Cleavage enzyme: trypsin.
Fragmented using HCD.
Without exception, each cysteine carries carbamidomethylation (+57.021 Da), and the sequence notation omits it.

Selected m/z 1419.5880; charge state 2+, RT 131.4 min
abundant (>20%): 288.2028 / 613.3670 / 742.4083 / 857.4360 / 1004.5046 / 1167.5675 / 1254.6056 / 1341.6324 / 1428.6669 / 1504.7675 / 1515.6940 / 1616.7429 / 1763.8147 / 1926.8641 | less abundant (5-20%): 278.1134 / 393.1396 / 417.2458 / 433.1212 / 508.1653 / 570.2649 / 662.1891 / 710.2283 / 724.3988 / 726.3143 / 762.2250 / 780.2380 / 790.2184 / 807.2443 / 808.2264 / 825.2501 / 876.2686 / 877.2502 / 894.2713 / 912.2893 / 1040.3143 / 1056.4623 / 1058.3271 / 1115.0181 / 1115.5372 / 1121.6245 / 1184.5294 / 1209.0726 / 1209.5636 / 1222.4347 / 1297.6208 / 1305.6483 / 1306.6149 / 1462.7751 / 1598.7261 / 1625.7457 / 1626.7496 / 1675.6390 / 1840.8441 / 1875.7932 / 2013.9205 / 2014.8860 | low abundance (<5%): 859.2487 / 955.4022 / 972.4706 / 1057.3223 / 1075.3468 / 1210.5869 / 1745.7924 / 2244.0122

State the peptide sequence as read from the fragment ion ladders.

Precursor at m/z 1419.5880 and 2+, hence neutral mass 2837.161 Da.

The y ladder begins at 19.018 (water plus a proton) and is read from the C-terminus:
y2 288.2028: +269.1850 = a gap (could be L/I + R, in either order)
y3 417.2458: +129.0430 = E
y5 613.3670: +196.1212 = a gap (could be P + V, in either order)
y6 742.4083: +129.0413 = E
y7 857.4360: +115.0277 = D
y8 1004.5046: +147.0686 = F
y9 1167.5675: +163.0629 = Y
y10 1254.6056: +87.0381 = S
y11 1341.6324: +87.0268 = S
y12 1428.6669: +87.0345 = S
y13 1515.6940: +87.0271 = S
y14 1616.7429: +101.0489 = T
y15 1763.8147: +147.0718 = F
y16 1926.8641: +163.0494 = Y
MH+ - last y ion: 911.30 = a gap, not read here

We read the b series from the N-terminus, starting from a proton (1.007):
b2 278.1134: +277.1061 = a gap (could be N + Y, in either order)
b3 393.1396: +115.0262 = D
b4 508.1653: +115.0257 = D
b6 710.2283: +202.0630 = a gap (could be A + M, or D + S, in either order)
b7 825.2501: +115.0218 = D
b8 912.2893: +87.0392 = S
b9 1075.3468: +163.0575 = Y

So far the sequence reads <277.1061>DD<202.0630>DSYFTSSSSYFDE<196.1212>E<269.1850>, with masses in place of the unread parts.

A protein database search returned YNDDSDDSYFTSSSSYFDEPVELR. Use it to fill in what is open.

- YN: calculated 277.106, observed 277.1061
- SD: calculated 202.059, observed 202.0630
- PV: calculated 196.121, observed 196.1212
- LR: calculated 269.185, observed 269.1850
Peptide mass: 2837.146 Da (calculated).

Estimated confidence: firm, 99%
Peak identities: 613.3670 [y5], 1616.7429 [y14], 1763.8147 [y15], 1515.6940 [y13], 742.4083 [y6], 1428.6669 [y12], 1004.5046 [y8], 857.4360 [y7], 1341.6324 [y11], 1254.6056 [y10], 1167.5675 [y9], 288.2028 [y2], 1926.8641 [y16], 2013.9205 [y17], 417.2458 [y3], 825.2501 [b7], 894.2713 [b8-18], 1598.7261 [y14-18], 508.1653 [b4], 710.2283 [b6], 724.3988 [y6-18], 278.1134 [b2], 912.2893 [b8], 1056.4623 [y18-17^2], 1058.3271 [b9-17], 807.2443 [b7-18], 393.1396 [b3], 433.1212 [int DDSD], 808.2264 [b7-17], 1745.7924 [y15-18], 1075.3468 [b9]